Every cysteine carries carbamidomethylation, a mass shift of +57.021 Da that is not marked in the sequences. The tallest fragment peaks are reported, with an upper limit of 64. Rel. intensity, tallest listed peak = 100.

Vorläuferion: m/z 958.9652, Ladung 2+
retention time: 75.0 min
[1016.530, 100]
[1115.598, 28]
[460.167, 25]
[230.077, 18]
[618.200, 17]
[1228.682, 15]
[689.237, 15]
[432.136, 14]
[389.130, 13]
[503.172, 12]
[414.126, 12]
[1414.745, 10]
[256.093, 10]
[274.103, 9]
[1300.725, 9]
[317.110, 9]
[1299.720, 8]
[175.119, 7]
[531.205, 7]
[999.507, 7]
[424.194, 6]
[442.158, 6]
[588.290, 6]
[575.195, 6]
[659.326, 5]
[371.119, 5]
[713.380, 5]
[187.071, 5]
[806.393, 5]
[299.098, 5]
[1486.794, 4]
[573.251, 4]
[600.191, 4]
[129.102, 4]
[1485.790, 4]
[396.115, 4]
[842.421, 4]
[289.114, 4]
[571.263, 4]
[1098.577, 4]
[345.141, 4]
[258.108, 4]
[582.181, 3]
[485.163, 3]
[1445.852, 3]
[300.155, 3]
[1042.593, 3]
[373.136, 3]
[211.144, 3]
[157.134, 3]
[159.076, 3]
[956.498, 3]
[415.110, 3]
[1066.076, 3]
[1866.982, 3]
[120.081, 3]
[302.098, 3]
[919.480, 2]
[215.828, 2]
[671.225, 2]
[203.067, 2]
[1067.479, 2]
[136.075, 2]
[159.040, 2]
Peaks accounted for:
175.119: y1
588.290: y4
659.326: y5
806.393: y6
919.480: y7
1016.530: y8
1115.598: y9
1228.682: y10
1299.720: y11
1414.745: y12
1485.790: y13
159.040: b1
230.077: b2
317.110: b3
432.136: b4
503.172: b5
618.200: b6
689.237: b7
424.194: y3-NH3
571.263: y4-NH3
999.507: y8-NH3
1098.577: y9-NH3
299.098: b3-H2O
414.126: b4-H2O
485.163: b5-H2O
600.191: b6-H2O
671.225: b7-H2O
289.114: a3
159.076: internal-AS
187.071: internal-DA
203.067: internal-SD
211.144: internal-PL
256.093: internal-ASD-H2O
258.108: internal-ADA
274.103: internal-ASD
300.155: internal-DAL
302.098: internal-DAD
345.141: internal-ASDA
373.136: internal-DADA
389.130: internal-SDAD
713.380: internal-PLFAFH
120.081: Imm-F
1300.725: y11 13C
1486.794: y13 13C
Leading candidate: (+43.01)-DASDADALVPLFAFHER (0.99)
Modifications: carbamylation on the N-terminus
Chemical formula: C85H125N23O28
Monoisotopic mass: 1915.9064 Da
Precursor error: +4.9 ppm
Protein match: Tripartite motif-containing protein 72 (TRIM72, Q6ZMU5)
Location: 428-444
Organism: Homo sapiens
Measured neutral mass: 1915.916 Da
Residues the ladder does not order: F14-E16

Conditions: Biological source: Homo sapiens. The sample: clinical group: histologically normal; time: adult; material: esophagus; extract: basic reversed-phase peptide fractionation; method: basic reversed-phase fractionation, LTQ Orbitrap Elite; fraction: 16. Peptides were fragmented with HCD.